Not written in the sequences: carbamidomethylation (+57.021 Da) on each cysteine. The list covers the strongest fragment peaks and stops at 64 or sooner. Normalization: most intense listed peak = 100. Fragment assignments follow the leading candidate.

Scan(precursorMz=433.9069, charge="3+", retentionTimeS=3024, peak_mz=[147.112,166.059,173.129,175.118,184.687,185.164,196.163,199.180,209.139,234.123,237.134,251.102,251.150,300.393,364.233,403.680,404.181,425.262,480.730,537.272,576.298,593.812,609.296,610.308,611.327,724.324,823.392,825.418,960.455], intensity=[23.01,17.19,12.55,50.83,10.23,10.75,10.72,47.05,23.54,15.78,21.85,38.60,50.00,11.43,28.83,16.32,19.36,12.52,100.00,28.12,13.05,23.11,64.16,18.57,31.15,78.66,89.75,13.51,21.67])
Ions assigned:
| m/z | ion |
|---|---|
| 175.118 | y1 |
| 609.296 | y5 |
| 724.324 | y6 |
| 823.392 | y7 |
| 960.455 | y8 |
| 480.730 | y8^2 |
| 537.272 | y9^2 |
| 593.812 | y10^2 |
| 403.680 | y7-17^2 |
| 199.180 | a2 |
| 209.139 | internal HV-28 |
| 237.134 | internal HV |
| 251.150 | internal LH |
| 364.233 | internal LLH |
Rank 1: ILLHVN(deam)GYVDR [confident]
Theoretical neutral mass: 1298.6983 Da; Precursor neutral mass: 1298.699 Da; Order taken from the database: G7-D10

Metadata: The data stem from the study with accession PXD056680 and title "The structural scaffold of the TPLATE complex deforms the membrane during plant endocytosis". This sample is of Arabidopsis thaliana origin. The digest was prepared with trypsin.